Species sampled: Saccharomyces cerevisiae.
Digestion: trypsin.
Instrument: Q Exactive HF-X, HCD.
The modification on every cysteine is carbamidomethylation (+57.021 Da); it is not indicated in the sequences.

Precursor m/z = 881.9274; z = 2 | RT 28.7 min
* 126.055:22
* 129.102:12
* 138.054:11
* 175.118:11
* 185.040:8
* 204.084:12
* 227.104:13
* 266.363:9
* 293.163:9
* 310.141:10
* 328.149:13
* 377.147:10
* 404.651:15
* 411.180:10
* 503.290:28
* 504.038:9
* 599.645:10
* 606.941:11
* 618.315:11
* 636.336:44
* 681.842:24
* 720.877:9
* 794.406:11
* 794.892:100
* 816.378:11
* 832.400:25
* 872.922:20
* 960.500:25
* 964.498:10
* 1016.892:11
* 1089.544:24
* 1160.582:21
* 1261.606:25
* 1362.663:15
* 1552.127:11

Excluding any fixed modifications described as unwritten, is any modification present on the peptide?
No, there is none to report.

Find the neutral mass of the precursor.
1761.840 Da, which is the difference m/z − 1.00728 multiplied by 2.

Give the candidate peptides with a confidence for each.
SSPETTAEKVDDQTVR 99%

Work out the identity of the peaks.
175.118  y1
328.149  PET internal
503.290  y4
618.315  y5
681.842  y12(2+)
794.892  y14(2+)
832.400  y7
872.922  precursor-H2O(2+)
960.500  y8
1089.544  y9
1160.582  y10
1362.663  y12